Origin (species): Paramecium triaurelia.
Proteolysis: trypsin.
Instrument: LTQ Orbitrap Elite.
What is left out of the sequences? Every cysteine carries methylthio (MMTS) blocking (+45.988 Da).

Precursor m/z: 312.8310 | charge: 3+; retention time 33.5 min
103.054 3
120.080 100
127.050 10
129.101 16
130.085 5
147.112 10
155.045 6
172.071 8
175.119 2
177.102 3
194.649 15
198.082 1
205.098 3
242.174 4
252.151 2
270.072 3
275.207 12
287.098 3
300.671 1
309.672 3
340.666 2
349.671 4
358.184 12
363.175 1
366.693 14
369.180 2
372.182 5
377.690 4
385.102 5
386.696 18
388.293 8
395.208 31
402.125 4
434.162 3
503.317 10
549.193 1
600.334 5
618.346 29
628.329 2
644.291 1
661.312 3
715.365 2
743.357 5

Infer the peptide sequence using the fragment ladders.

The precursor appears at m/z 312.8310 with charge 3+; its neutral mass is 935.471 Da.

y series from the C-terminal end, starting value H2O + H+ (19.018):
y1 147.112: +128.094 = K
y2 275.207: +128.095 = K
y3 388.293: +113.086 = L/I
y4 503.317: +115.024 = D
y5 618.346: +115.029 = D
Between the last y ion and the whole peptide (MH+): 318.13 = a gap of unknown composition

b fragments, read from the N-terminus, starting with one proton (1.007):
b2 205.098: +204.091 = a gap that may be F + G (this step gives no order)
b4 434.162: +229.064 = a gap that may be D + N (this step gives no order)
b5 549.193: +115.031 = D
What is left from the last b ion to MH+ less water: 369.27 = a gap of unknown composition

Joining the ladders at b 205.098 and y 618.346: 114.04 = N

Partial sequence: [204.091]NDDLKK. L is written for L/I.

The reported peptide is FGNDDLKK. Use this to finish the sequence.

FG accounts for the 204.091 gap (calc. 204.090).
Calculated mass 935.471 Da; observed 935.471 Da.

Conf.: almost certain, 99%
Fragment matches:
120.08: imm F
129.10: y1-H2O
130.09: y1-NH3
147.11: y1
172.07: internal GN
177.10: a2
194.65: y3²⁺
205.10: b2
275.21: y2
287.10: internal GND
300.67: y5-H2O²⁺
309.67: y5²⁺
358.18: y6-NH3²⁺
366.69: y6²⁺
386.70: y7-NH3²⁺
388.29: y3
395.21: y7²⁺
402.13: internal GNDD
434.16: b4
503.32: y4
549.19: b5
600.33: y5-H2O
618.35: y5
715.37: y6-NH3